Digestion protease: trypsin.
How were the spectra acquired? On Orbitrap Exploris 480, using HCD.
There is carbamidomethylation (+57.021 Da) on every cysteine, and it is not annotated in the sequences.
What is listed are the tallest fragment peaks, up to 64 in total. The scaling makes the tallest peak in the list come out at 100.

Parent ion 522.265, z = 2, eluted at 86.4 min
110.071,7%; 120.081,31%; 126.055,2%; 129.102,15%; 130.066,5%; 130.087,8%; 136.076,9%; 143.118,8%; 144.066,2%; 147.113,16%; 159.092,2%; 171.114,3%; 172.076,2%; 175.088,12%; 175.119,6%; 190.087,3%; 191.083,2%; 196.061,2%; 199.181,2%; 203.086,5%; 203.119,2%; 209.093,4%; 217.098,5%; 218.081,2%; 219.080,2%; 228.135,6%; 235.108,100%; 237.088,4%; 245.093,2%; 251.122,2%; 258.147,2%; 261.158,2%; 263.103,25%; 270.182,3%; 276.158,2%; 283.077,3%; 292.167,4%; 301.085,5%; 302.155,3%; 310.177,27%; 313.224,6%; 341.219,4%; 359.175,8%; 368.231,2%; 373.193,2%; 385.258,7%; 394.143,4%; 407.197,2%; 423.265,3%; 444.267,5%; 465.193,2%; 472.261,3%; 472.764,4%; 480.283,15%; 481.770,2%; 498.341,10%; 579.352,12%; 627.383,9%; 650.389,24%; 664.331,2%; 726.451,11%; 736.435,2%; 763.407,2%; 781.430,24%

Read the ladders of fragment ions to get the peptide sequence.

The precursor m/z of 522.265 at charge 2+ translates to a neutral mass of 1042.515 Da.

y series | from C-terminus | start H2O + H+ (19.018):
y1 147.113: +128.095 = K
y2 310.177: +163.064 = Y
y3 423.265: +113.088 = L/I
y4 480.283: +57.018 = G
y5 579.352: +99.069 = V
y6 650.389: +71.037 = A
y7 781.430: +131.041 = M
End of the y ladder to MH+: 262.09 = possibly D + F, or M + M (order not shown)

The b series is read from the N-terminus and starts from a proton (1.007):
b2 263.103: +262.096 = possibly D + F, or M + M (order not shown)
b3 394.143: +131.040 = M

Putting the steps together: [262.096]MAVGLYK. This is not a full sequence. L is written for L/I.

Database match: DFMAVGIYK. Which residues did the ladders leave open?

DF accounts for the 262.096 gap (calc. 262.095).
The whole peptide comes to 1042.516 Da, against 1042.515 measured.

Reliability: very strong, 99%
Peak assignments: [(147.113, "y1"), (310.177, "y2"), (423.265, "y3"), (480.283, "y4"), (579.352, "y5"), (650.389, "y6"), (781.430, "y7"), (263.103, "b2"), (394.143, "b3"), (129.102, "y1-H2O"), (130.087, "y1-NH3"), (292.167, "y2-H2O"), (245.093, "b2-H2O"), (235.108, "a2"), (143.118, "internal-AV-CO"), (171.114, "internal-AV"), (203.086, "internal-MA"), (228.135, "internal-AVG"), (270.182, "internal-VGI"), (302.155, "internal-MAV"), (341.219, "internal-AVGI"), (359.175, "internal-MAVG"), (120.081, "immonium F"), (136.076, "immonium Y")]